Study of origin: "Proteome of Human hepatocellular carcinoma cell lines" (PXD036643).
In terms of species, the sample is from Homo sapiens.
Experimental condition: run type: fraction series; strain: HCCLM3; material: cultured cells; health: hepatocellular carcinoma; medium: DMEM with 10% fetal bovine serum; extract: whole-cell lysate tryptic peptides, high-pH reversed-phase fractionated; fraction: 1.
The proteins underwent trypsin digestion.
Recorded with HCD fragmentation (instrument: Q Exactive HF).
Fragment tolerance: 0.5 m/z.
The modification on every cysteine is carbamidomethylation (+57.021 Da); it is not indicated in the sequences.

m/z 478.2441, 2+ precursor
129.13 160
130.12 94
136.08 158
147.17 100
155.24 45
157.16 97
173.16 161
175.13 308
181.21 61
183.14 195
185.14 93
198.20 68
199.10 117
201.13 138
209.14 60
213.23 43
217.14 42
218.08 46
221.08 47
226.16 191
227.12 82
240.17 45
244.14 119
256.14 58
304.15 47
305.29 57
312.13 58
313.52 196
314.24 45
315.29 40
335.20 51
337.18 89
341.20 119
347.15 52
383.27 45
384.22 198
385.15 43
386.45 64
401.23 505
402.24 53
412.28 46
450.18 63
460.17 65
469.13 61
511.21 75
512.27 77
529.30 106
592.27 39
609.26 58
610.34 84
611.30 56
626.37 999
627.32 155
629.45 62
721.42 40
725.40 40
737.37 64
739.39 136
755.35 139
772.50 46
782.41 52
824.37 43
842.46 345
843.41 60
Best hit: LSEPQPER, 99%
Modifications: none
Formula: C40H66N12O15
Calculated mass: 954.4771 Da
Precursor mass error: -3.6 ppm
Matched intensity: 55%
Bonds covered: 7 of 7
Protein match: Serrate RNA effector molecule homolog (SRRT, Q9BXP5)
Residues: 452-459
Protein's organism: Homo sapiens
Residues whose order the peaks leave open: none
Peak labels:
129.13 160 unknown
130.12 94 unknown
136.08 158 unknown
147.17 100 unknown
155.24 45 unknown
157.16 97 y1-H2O
173.16 161 a2
175.13 308 y1
181.21 61 unknown
183.14 195 b2-H2O
185.14 93 unknown
198.20 68 unknown
199.10 117 unknown
201.13 138 b2
209.14 60 unknown
213.23 43 unknown
217.14 42 unknown
218.08 46 unknown
221.08 47 unknown
226.16 191 unknown
227.12 82 unknown
240.17 45 unknown
244.14 119 unknown
256.14 58 unknown
304.15 47 y2
305.29 57 unknown
312.13 58 b3-H2O
313.52 196 unknown
314.24 45 unknown
315.29 40 unknown
335.20 51 unknown
337.18 89 unknown
341.20 119 unknown
347.15 52 unknown
383.27 45 y3-H2O
384.22 198 y3-NH3
385.15 43 y3-NH3 M+1
386.45 64 unknown
401.23 505 y3
402.24 53 y3 M+1
412.28 46 unknown
450.18 63 unknown
460.17 65 unknown
469.13 61 unknown
511.21 75 y4-H2O
512.27 77 y4-NH3
529.30 106 y4
592.27 39 unknown
609.26 58 unknown
610.34 84 unknown
611.30 56 unknown
626.37 999 y5
627.32 155 y5 M+1
629.45 62 unknown
721.42 40 unknown
725.40 40 unknown
737.37 64 y6-H2O
739.39 136 unknown
755.35 139 y6
772.50 46 unknown
782.41 52 unknown
824.37 43 y7-H2O
842.46 345 y7
843.41 60 y7 M+1